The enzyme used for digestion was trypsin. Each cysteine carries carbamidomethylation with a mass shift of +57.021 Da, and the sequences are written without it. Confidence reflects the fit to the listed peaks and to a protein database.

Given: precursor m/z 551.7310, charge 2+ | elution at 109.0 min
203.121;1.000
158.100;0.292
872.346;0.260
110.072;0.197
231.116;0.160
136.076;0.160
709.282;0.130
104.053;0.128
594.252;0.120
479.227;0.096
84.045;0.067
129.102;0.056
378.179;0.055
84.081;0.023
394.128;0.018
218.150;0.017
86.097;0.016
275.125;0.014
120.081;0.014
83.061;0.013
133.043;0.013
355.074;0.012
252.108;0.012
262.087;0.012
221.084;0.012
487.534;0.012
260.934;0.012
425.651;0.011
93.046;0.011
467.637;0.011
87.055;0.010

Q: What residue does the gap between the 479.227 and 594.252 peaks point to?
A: A residue mass of 115.027, that of aspartate (D), matches the observed gap of 115.025.

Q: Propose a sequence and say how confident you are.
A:
1. MVYDDTCAK - 0.99

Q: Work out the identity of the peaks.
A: 218.150 is y2, 378.179 is y3, 479.227 is y4, 594.252 is y5, 709.282 is y6, 872.346 is y7, 231.116 is b2, 129.102 is y1-18, 203.121 is a2, 262.087 is TC internal, 84.081 is imm. K-17, 104.053 is imm. M, 133.043 is imm. C(cam), 136.076 is imm. Y

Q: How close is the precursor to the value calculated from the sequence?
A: We calculate m/z 551.7308, so the error is +0.3 ppm.

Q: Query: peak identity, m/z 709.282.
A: m/z 709.282, ion y6, the last 6 residues (DDTCAK), charge 1+.

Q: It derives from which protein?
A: Rhodanese (BB413_03105, A0A2A6XEB5, Helicobacter pylori), residues 100 to 108 (not unique: other genes encoding it, 6).